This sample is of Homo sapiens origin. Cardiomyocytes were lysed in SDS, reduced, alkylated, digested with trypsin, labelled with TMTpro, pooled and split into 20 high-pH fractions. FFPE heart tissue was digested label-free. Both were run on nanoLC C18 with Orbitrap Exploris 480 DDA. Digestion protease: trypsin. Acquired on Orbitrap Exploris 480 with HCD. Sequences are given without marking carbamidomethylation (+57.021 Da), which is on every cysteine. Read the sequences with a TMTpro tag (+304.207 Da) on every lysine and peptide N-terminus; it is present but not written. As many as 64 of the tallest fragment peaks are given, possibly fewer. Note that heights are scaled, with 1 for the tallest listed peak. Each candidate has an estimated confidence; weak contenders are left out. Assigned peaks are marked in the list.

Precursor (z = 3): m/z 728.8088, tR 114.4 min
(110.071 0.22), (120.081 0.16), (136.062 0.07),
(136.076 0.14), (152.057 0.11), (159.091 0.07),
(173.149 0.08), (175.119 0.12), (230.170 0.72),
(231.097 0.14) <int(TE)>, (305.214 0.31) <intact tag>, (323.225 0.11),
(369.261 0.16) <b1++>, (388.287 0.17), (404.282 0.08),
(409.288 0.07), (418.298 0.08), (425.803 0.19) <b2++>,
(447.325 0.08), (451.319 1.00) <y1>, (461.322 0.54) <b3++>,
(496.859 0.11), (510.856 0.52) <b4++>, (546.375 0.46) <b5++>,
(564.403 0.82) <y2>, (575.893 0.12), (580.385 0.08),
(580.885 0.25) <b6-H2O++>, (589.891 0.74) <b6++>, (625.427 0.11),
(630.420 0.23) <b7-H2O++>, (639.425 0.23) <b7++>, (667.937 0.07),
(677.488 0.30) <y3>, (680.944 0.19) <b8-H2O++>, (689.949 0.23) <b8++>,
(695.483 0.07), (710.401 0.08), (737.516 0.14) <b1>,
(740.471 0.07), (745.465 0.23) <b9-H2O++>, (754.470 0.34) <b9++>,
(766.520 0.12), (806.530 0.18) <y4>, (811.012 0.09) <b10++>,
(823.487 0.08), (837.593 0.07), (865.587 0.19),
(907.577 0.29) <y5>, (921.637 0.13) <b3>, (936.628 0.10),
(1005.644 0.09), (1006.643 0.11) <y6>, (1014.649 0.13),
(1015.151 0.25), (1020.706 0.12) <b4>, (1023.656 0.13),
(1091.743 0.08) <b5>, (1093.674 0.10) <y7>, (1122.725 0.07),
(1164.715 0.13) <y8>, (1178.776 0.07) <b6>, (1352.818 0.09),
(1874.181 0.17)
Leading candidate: KLAVASVTEILK
How sure: very high, 99%
PTMs: only the fixed ones; Chemical formula: C82[13C]21H181N17[15N]6O26; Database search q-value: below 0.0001; Residues whose order the peaks leave open: none